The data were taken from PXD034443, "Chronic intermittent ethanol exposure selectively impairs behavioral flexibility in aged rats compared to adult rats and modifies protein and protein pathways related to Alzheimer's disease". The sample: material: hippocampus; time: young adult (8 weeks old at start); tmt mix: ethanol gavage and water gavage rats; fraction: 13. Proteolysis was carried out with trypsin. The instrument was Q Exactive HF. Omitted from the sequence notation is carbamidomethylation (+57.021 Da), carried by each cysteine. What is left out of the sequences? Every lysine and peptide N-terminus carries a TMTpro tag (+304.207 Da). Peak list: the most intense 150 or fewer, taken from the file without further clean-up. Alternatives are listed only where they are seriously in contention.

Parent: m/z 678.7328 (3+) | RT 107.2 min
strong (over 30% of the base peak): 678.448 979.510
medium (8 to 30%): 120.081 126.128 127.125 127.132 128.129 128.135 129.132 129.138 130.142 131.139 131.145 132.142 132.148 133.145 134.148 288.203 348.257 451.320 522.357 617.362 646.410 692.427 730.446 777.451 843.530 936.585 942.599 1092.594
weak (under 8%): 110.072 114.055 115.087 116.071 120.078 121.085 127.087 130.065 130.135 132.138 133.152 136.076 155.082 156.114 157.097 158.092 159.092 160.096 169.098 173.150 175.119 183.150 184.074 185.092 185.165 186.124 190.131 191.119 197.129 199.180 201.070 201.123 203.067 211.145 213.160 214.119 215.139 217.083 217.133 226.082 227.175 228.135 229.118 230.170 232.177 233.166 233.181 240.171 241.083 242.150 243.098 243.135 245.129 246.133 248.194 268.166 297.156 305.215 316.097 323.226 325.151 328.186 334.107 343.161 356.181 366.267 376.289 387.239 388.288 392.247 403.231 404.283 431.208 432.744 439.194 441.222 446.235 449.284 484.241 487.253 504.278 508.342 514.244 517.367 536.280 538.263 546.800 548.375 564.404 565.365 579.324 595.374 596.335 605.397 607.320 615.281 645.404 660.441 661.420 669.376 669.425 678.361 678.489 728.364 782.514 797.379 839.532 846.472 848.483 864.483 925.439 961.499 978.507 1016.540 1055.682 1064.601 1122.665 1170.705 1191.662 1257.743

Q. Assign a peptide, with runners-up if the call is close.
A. VLEMSDIVLLITDIR
Chance of being right: 99%
Alternatives: none

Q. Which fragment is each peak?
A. 126.13: reporter, 127.13: reporter, 127.13: reporter, 128.13: reporter, 128.14: reporter, 129.13: reporter, 129.14: reporter, 130.14: reporter, 130.14: reporter, 131.14: reporter, 131.15: reporter, 132.14: reporter, 132.14: reporter, 132.15: reporter, 133.15: reporter, 133.15: reporter, 134.15: reporter, 158.09: y1-NH3, 175.12: y1, 185.17: internal IV-CO, 197.13: internal IT-H2O, 199.18: internal LL-CO, 201.12: internal DI-CO, 203.07: internal SD, 213.16: internal IV, 215.14: internal IT, 217.08: internal TD, 227.18: internal LL, 229.12: internal DI, 243.14: internal LE, 288.20: y2, 305.22: tag ion, 316.10: internal MSD-H2O, 328.19: internal DIV, 334.11: internal MSD, 376.29: a1, 403.23: y3, 404.28: b1, 487.25: y4-NH3, 504.28: y4, 517.37: b2, 617.36: y5, 646.41: b3, 730.45: y6, 777.45: b4, 843.53: y7, 846.47: b5-H2O, 864.48: b5, 942.60: y8, 961.50: b6-H2O, 979.51: b6, 1055.68: y9, 1064.60: a7, 1092.59: b7, 1170.71: y10, 1191.66: b8, 1257.74: y11